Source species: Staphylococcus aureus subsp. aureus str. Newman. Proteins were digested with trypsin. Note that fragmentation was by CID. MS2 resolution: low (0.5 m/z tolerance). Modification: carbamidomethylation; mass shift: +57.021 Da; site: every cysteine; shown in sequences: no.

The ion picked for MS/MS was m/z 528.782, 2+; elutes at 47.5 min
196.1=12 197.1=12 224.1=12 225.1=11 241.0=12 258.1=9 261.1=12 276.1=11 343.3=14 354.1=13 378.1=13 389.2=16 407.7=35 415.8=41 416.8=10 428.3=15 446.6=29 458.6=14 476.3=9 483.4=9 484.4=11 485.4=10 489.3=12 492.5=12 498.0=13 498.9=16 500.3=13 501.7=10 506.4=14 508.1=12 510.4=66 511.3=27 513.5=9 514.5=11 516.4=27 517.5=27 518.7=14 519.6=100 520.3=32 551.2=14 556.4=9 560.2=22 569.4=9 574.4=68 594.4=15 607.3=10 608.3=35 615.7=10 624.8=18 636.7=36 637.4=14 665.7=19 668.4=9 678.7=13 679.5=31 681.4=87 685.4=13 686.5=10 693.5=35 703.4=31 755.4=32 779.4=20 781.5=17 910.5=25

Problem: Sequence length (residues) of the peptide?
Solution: Number of residues: 9.

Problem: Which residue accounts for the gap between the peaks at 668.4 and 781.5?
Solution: Gap of 113.1 observed, consistent with residue mass 113.1 for leucine or isoleucine (L/I).

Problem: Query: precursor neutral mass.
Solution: 1055.549 Da, calculated as (m/z − 1.00728) × 2.

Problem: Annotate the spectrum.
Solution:
mz,ion
225.1,b2
276.1,y2
354.1,b3
389.2,y3
500.3,y4-NH3
517.5,y4
519.6,precursor-H2O^2
556.4,y5-H2O
574.4,y5
668.4,b6
685.4,y6-H2O
703.4,y6
781.5,b7
910.5,b8

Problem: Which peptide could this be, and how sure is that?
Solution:
* (-17.03)-QLEEGKLEK (near certain)

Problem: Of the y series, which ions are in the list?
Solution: y2, y3, y4, y5 and y6.

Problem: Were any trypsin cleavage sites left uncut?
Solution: Missed sites: 1, after K6.